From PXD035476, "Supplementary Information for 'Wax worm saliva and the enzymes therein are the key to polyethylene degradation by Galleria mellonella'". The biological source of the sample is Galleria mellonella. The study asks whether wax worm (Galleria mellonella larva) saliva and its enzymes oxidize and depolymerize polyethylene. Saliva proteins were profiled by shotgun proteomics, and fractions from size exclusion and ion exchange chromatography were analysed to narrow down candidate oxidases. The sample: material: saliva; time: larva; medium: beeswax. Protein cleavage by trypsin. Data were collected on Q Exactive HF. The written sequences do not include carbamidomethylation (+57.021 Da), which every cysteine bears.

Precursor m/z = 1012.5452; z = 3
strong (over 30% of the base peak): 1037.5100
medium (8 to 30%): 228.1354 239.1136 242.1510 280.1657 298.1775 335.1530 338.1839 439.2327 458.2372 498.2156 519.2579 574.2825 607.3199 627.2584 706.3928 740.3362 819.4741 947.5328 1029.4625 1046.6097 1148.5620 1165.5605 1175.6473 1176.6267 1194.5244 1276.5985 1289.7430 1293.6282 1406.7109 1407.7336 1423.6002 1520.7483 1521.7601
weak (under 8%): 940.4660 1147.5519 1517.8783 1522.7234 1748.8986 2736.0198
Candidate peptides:
1) THVTPAVLQVEINLNLQQPSLLEYCR (99%)
Modified residues: only the fixed ones
Calculated monoisotopic mass: 3034.5910 Da
Matched intensity: 83%
Backbone bonds with an ion: 19 of 25
Source protein: Aldo-keto reductase AKR2E4-like (LOC113514035, A0ABM3N0R4)
Location: 196-221
Protein's organism: Galleria mellonella
Fragment annotation:
y8: 1037.5100
y10: 1293.6282
b7: 706.3928
y9: 1165.5605
b4: 439.2327
b2: 239.1136
b11: 1175.6473
b9: 947.5328
y12 isotope: 1521.7601
y3: 498.2156
b3: 338.1839
int(QV): 228.1354
y12: 1520.7483
b8: 819.4741
b10: 1046.6097
y4: 627.2584
y5: 740.3362
y10-NH3: 1276.5985
int(VTP): 298.1775
int(LQ): 242.1510
y9-NH3: 1148.5620
int(VTP-H2O): 280.1657
y9-H2O++: 574.2825
y11: 1406.7109
b6: 607.3199
y2: 335.1530
y8++: 519.2579
y7: 940.4660
y9-H2O: 1147.5519